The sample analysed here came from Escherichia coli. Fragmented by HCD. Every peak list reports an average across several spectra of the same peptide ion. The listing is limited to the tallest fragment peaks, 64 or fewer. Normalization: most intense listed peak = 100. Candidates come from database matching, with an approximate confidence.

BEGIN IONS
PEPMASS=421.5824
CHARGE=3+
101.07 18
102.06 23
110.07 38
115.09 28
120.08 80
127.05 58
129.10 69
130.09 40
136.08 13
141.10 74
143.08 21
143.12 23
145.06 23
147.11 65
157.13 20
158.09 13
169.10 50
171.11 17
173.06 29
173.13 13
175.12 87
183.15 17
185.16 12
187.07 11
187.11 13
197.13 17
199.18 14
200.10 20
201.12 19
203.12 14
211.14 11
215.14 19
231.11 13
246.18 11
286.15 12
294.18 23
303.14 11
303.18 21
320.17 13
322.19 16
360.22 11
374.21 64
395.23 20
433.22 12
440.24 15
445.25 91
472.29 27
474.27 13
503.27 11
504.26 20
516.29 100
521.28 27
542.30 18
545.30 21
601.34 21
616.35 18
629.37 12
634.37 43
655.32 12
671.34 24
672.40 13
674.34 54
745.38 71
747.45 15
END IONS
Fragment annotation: 101.07: a1 | 110.07: immonium H | 158.09: y1-NH3 | 175.12: y1 | 286.15: y2-NH3 | 303.18: y2 | 322.19: internal LHA | 374.21: y3 | 433.22: b4-NH3 | 445.25: y4 | 503.27: b5-H2O | 504.26: b5-NH3 | 516.29: y5 | 521.28: b5 | 629.37: y6 | 634.37: b6 | 747.45: b7
Ranked matches:
1. QLHAALLAAAQR (prob. 99%)
Chemical formula: C55H95N19O15; Bond coverage: 7 of 11; Source protein: Cardiolipin synthase B (clsB, P0AA84); Protein's organism: Escherichia coli; Residues the ladder does not order: Q1-A5